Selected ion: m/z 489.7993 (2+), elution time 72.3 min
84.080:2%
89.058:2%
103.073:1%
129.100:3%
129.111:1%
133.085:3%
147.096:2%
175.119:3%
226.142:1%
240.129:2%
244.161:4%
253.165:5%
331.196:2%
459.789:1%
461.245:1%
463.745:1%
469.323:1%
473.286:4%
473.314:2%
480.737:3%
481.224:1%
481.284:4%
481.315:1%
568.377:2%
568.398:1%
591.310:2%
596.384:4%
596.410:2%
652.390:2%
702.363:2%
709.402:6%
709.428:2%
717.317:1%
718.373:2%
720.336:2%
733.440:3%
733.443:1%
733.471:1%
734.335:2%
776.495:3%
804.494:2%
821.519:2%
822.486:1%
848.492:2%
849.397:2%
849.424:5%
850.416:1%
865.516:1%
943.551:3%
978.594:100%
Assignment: LRGGIVHAR (0.90)
PTMs: none
Formula: C42H75N17O10
Mass error: -4.3 ppm
Intensity explained: 65%
Bonds covered: 6 of 8
Neutral mass: 977.584 Da
Fragment matches: y1+ = 175.12, y6+ = 652.39, y7+ = 709.40, y8+ = 865.52, b6+ = 596.38, b7+ = 733.44, b8+ = 804.49, y8-NH3+ = 848.49, b2-NH3+ = 253.17, a6+ = 568.40, a8+ = 776.50, prec-NH3++ = 481.28, prec+ = 978.59

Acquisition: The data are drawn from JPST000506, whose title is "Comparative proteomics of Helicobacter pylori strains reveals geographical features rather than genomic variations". The sample: organism: Helicobacter pylori. Enzyme: trypsin.